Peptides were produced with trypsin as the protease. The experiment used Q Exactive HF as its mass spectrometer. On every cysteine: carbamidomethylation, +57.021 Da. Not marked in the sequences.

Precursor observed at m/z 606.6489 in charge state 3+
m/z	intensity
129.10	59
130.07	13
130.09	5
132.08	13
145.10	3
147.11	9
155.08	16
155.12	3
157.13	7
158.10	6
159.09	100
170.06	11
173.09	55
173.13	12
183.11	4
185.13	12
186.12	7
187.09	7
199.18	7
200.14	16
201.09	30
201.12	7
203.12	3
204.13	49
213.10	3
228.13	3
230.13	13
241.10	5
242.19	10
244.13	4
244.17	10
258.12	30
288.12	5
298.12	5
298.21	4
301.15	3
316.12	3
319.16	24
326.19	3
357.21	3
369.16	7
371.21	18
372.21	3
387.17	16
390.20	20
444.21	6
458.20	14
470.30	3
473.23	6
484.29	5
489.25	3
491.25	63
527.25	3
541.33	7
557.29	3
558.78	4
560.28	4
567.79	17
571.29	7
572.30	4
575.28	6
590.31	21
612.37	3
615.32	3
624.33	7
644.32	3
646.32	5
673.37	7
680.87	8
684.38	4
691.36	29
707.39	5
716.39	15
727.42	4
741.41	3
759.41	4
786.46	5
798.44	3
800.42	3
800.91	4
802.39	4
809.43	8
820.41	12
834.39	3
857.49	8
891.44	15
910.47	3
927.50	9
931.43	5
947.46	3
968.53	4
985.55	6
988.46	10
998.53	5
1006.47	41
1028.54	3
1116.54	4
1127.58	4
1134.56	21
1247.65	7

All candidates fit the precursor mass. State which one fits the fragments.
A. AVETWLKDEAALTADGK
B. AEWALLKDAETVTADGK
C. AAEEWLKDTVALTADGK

B; AEWALLKDAETVTADGK. Match counts for b and y ions: 5 for A, 25 for B and 5 for C.

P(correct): 99%
Fragment ions: 147.11 y1, 204.13 y2, 319.16 y3, 390.20 y4, 491.25 y5, 590.31 y6, 691.36 y7, 820.41 y8, 891.44 y9, 1006.47 y10, 1134.56 y11, 567.79 y11^2, 1247.65 y12, 624.33 y12^2, 680.87 y13^2, 716.39 y14^2, 809.43 y15^2, 201.09 b2, 387.17 b3, 458.20 b4, 571.29 b5, 684.38 b6, 927.50 b8, 998.53 b9, 1127.58 b10, 129.10 y1-18, 130.09 y1-17, 186.12 y2-18, 301.15 y3-18, 187.09 y4-17^2, 473.23 y5-18, 572.30 y6-18, 802.39 y8-18, 988.46 y10-18, 1116.54 y11-18, 558.78 y11-18^2, 615.32 y12-18^2, 707.39 y14-18^2, 800.42 y15-18^2, 800.91 y15-17^2, 369.16 b3-18, 910.47 b8-17, 173.09 a2, 157.13 internal-AL-28, 173.13 internal-TV-28, 183.11 internal-TV-18, 185.13 internal-AL, 201.12 internal-TV, 230.13 internal-WA-28, 242.19 internal-LK, 244.13 internal-KD, 258.12 internal-WA, 288.12 internal-TAD, 298.21 internal-ALL, 357.21 internal-LKD, 371.21 internal-WAL, 444.21 internal-KDAE, 470.30 internal-LLKD, 484.29 internal-WALL, 159.09 imm. W